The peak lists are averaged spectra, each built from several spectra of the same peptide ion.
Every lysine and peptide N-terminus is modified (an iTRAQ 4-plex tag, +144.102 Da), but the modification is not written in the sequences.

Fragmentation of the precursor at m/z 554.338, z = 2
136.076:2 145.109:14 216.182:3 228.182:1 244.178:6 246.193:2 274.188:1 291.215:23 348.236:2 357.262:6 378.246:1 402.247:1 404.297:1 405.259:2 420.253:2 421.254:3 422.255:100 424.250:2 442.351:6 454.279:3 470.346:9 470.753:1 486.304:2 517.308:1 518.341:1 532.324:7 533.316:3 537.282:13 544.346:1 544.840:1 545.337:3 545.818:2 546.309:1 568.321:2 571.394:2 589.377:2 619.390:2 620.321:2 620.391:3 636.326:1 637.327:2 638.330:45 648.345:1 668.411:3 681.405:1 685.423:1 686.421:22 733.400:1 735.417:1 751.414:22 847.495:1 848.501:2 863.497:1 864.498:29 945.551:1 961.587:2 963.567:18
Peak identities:
ion	m/z
y1	291.22
y2	422.26
y3	537.28
y4	638.33
y5	751.41
y6	864.50
b1	244.18
b2	357.26
b3	470.35
b4	571.39
b5	686.42
y1-NH3	274.19
y4-H2O	620.32
y5-H2O	733.40
b5-H2O	668.41
a1	216.18
a3	442.35
prec-H2O(2+)	545.34
intact tag	145.11
First choice: VLITDMK
How sure: 99%
Alternatives: none found
Modified residues: only the fixed ones | Molecular formula: C44[13C]6H90N10[15N]2O13S | Order taken from the database: none

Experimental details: The specimen is from Plasmodium falciparum. Fragmentation | HCD.